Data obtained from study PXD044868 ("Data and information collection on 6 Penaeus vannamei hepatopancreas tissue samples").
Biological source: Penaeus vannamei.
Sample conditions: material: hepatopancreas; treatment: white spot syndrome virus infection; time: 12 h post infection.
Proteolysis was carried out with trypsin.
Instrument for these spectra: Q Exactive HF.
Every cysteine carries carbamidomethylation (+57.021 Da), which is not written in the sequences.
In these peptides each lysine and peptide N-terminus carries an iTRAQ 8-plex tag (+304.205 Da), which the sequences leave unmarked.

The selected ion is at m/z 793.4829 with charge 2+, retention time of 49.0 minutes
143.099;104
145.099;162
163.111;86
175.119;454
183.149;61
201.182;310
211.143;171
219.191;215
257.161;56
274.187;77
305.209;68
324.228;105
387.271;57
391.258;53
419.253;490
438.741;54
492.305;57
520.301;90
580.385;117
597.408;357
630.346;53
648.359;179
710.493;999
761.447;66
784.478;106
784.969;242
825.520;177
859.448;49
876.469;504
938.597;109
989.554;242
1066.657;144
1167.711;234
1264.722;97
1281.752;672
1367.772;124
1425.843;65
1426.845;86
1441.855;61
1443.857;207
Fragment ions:
mz,ion
175.12,y1
183.15,int(IP-CO)
211.14,int(IP)
257.16,y2-NH3
274.19,y2
324.23,int(IPL)
387.27,y3
391.26,a1
419.25,b1
492.31,a2
520.30,b2
580.39,y5-NH3
597.41,y5
630.35,b3-H2O
648.36,b3
710.49,y6
761.45,b4
784.48,precursor-H2O 2+
784.97,precursor-NH3 2+
825.52,y7
859.45,b5-NH3
876.47,b5
938.60,y8
989.55,b6
1066.66,y9
1167.71,y10
Best hit: NTQIDIPLIVR (confidence 0.99)
Modified residues: only the fixed ones
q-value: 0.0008
Source protein: Succinate--CoA ligase [GDP-forming] subunit beta, mitochondrial (C7M84_020658, A0A423U904)
Organism: Penaeus vannamei
Observed mass: 1584.951 Da
Residues the ladder does not order: P7-L8